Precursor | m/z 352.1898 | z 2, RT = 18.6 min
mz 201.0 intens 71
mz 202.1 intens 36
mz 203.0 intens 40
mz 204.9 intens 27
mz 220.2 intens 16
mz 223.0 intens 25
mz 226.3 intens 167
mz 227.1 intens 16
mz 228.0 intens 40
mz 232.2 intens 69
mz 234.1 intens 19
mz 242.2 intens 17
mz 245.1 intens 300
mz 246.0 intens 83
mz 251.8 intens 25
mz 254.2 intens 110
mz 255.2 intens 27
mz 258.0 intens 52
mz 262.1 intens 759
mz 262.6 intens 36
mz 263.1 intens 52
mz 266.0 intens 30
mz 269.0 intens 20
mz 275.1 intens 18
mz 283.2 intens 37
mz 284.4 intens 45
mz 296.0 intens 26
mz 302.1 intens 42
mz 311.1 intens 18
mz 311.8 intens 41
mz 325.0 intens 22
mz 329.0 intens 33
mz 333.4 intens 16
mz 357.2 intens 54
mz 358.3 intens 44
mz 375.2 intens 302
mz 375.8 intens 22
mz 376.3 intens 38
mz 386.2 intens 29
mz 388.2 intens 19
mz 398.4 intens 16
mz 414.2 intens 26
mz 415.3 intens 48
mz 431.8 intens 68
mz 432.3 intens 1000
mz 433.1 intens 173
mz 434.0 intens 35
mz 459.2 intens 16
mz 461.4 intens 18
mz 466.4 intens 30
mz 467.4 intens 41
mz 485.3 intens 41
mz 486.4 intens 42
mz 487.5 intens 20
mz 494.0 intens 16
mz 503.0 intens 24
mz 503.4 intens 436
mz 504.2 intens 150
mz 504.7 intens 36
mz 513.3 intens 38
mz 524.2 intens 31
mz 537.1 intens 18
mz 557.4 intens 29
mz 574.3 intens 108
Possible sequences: {"EAAGISR": "high, 99%"}
Modifications: none
Chemical formula: C28H50N10O11
Precursor mass error: -1.4 ppm
Share of listed intensity explained: 53%
Bond coverage: 5 of 6
Species: Arabidopsis thaliana
Measured neutral mass: 702.365 Da
Residues the ladder does not order: S6-R7
Ions assigned: b2 (201.0), b3-H2O (254.2), y2 (262.1), y3 (375.2), y4 (432.3), y5 (503.4), y6 (574.3)

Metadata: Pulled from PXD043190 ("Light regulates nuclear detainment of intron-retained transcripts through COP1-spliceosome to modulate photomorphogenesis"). The sample was obtained from Arabidopsis thaliana. Conditions of this sample: genotype: DCS5 overexpression (YFP tag); treatment: immunoprecipitation bait DCS5 (YFP tag). Protease for the digest: trypsin. Instrument: Orbitrap Fusion, HCD. Fragment m/z values are accurate only to about 0.5.